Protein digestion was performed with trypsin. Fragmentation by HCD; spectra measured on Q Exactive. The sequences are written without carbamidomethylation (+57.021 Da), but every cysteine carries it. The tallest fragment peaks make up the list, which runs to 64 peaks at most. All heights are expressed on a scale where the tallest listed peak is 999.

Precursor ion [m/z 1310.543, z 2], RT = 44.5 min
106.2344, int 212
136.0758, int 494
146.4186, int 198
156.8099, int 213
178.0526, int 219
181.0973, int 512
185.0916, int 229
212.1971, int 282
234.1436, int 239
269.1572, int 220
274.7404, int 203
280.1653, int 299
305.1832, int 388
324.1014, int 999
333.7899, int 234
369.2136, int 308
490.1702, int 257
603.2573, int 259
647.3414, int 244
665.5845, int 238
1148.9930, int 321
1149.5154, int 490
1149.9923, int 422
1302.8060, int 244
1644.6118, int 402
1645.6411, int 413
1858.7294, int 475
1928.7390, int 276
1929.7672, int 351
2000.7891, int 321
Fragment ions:
* 136.0758 = imm(Y)
* 234.1436 = y2
* 305.1832 = y3
* 324.1014 = b2
* 369.2136 = internal-PSIA
* 490.1702 = b4-H2O
* 603.2573 = b5-H2O
* 647.3414 = y6
* 1148.9930 = y22²⁺
* 1644.6118 = y14
Candidate peptides:
* YCPSIAAGGVSCCSDEQMDNLASK (prob. 60%)
Observed mass: 2619.071 Da